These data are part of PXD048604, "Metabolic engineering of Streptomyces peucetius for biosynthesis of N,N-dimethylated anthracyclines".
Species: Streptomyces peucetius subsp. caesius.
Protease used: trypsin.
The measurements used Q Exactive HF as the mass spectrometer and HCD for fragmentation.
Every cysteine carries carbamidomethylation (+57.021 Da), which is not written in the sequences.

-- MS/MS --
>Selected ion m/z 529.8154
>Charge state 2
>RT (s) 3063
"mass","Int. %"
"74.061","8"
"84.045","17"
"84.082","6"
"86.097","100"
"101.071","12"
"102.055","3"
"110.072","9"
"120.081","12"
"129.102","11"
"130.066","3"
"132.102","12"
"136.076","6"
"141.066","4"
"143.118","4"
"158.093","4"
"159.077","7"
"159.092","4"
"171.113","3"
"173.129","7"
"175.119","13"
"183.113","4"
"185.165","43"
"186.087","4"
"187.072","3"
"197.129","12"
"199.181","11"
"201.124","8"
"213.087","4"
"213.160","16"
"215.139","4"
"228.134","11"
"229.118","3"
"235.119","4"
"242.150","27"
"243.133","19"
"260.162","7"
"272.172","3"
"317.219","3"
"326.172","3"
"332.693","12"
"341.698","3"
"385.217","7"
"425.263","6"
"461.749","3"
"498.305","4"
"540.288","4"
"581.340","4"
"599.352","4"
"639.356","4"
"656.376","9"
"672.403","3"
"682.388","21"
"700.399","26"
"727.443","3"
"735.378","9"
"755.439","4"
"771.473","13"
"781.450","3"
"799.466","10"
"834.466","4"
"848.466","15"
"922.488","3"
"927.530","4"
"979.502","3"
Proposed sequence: RLDLTTVQL [0.99]
Modifications: none
Molecular formula: C46H83N13O15
Monoisotopic mass: 1057.6132 Da
Explained intensity: 50%
Cleavages seen: 6 of 8
From protein: PhzF family phenazine biosynthesis protein (OGH68_30175, A0ABY6IEA9)
Cleavage: one end was not made by the enzyme
Stretches of unproven order: R1-D3
Fragment matches:
m/z 74.061: Imm-T
m/z 84.045: Imm-Q-NH3
m/z 86.097: Imm-L/I
m/z 101.071: Imm-Q
m/z 132.102: y1
m/z 242.150: y2-H2O
m/z 243.133: y2-NH3
m/z 260.162: y2
m/z 341.698: b6-H2O++
m/z 385.217: b3
m/z 498.305: b4
m/z 581.340: b5-H2O
m/z 599.352: b5
m/z 672.403: a6
m/z 682.388: b6-H2O
m/z 700.399: b6
m/z 771.473: a7
m/z 781.450: b7-H2O
m/z 799.466: b7
m/z 927.530: b8